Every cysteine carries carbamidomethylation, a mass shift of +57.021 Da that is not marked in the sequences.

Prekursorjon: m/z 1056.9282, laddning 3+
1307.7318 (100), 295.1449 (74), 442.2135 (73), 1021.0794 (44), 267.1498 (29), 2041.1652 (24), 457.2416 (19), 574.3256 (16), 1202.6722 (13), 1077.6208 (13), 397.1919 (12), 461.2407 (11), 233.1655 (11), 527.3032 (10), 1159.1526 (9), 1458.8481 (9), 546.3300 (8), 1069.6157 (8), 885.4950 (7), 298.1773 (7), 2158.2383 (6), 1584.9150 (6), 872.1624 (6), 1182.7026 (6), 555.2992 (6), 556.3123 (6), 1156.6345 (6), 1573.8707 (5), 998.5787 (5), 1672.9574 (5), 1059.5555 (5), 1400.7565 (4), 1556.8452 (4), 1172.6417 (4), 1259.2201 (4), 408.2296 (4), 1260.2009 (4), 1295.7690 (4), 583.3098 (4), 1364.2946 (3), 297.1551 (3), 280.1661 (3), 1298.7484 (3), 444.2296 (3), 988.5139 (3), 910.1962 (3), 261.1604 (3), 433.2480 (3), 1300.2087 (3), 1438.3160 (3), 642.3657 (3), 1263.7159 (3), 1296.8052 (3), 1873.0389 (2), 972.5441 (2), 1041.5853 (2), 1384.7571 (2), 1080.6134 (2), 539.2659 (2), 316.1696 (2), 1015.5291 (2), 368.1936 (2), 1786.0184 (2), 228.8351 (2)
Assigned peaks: {"y5": 457.2416, "y7": 642.3657, "y9": 885.4950, "y10": 998.5787, "y11": 1069.6157, "y12": 1182.7026, "y13": 1295.7690, "y14": 1458.8481, "y15": 1573.8707, "y16": 1672.9574, "y17": 1786.0184, "y18": 1873.0389, "y19++": 972.5441, "y20": 2041.1652, "y20++": 1021.0794, "y21++": 1077.6208, "y22++": 1159.1526, "y23++": 1202.6722, "y24++": 1259.2201, "y25++": 1307.7318, "y26++": 1364.2946, "b2": 295.1449, "b3": 442.2135, "b4": 555.2992, "b8": 1015.5291, "y15-NH3": 1556.8452, "y25-H2O++": 1298.7484, "a2": 267.1498, "a4": 527.3032, "FI-CO internal": 233.1655, "FI internal": 261.1604, "PLS-H2O internal": 280.1661, "PAQ internal": 297.1551, "PLS internal": 298.1773, "PAQA internal": 368.1936, "FFI internal": 408.2296, "PLSY internal": 461.2407, "PLSYL internal": 574.3256, "PASLVD internal": 583.3098}
Possible peptides: {"FFFIPLSYLPASLVDYLLAISRGKPAQAA": 0.90}
Modifications: none
Molecular formula: C154H234N34O38
Calculated mass: 3167.7423 Da
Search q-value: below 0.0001
Protein match: 17-beta-hydroxysteroid dehydrogenase type 6 (Hsd17b6, Q9R092)
Species: Mus musculus

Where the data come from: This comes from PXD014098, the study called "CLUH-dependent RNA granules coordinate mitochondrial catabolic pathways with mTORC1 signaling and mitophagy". The material is from Mus musculus. Experimental condition: material: primary hepatocytes; genotype: liver-specific Cluh knockout. The protease here was trypsin. These are HCD spectra acquired on Q Exactive.